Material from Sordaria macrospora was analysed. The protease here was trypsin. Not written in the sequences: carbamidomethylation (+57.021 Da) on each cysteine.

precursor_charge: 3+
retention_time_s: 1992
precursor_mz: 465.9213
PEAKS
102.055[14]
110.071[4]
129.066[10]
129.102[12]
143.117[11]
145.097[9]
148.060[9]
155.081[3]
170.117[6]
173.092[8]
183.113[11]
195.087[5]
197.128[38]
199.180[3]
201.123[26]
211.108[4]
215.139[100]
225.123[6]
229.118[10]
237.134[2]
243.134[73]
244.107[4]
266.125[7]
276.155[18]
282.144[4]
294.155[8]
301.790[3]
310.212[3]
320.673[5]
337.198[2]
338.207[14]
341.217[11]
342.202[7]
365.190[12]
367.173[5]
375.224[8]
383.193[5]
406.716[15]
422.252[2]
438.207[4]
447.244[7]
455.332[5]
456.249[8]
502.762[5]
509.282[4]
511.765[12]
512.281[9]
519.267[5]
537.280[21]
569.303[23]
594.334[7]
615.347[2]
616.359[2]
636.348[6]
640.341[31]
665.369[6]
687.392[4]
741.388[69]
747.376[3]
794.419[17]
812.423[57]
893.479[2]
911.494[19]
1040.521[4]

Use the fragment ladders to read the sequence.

For precursor m/z 465.9213 and charge 3+: neutral mass 1394.742 Da.

We read the y series from the C-terminus, starting from water plus a proton (19.018):
y1 148.060: +129.042 = E
y2 276.155: +128.095 = K
y3 375.224: +99.069 = V
y4 512.281: +137.057 = H
y5 569.303: +57.022 = G
y6 640.341: +71.038 = A
y7 741.388: +101.047 = T
y8 812.423: +71.035 = A
y9 911.494: +99.071 = V
Spacing between the final y ion and MH+: 484.26 = unidentified residues

Together the steps give [gap 484.26]VATAGHVKE, with each open stretch written as its mass.

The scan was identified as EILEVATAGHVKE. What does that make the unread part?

484.26 Da is EILE, whose residues add up to 484.253.
Whole peptide: calculated 1394.741 Da, measured 1394.742.

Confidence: 99%
Annotated peaks: {"148.060": "y1 +E", "276.155": "y2 +K", "375.224": "y3 +V", "512.281": "y4 +H", "569.303": "y5 +G", "640.341": "y6 +A", "320.673": "y6++", "741.388": "y7 +T", "812.423": "y8 +A", "406.716": "y8++", "911.494": "y9 +V", "456.249": "y9++", "243.134": "b2 +EI", "794.419": "y8-H2O", "893.479": "y9-H2O", "447.244": "y9-H2O++", "511.765": "y10-H2O++", "225.123": "b2-H2O", "338.207": "b3-H2O", "102.055": "a1", "215.139": "a2", "129.066": "internal AG", "145.097": "internal AT-CO", "155.081": "internal AT-H2O", "173.092": "internal AT", "195.087": "internal GH", "201.123": "internal EV-CO", "211.108": "internal EV-H2O", "229.118": "internal EV", "237.134": "internal HV", "266.125": "internal AGH", "294.155": "internal GHV", "342.202": "internal LEV", "365.190": "internal AGHV", "367.173": "internal TAGH", "422.252": "internal GHVK", "110.071": "H immonium"}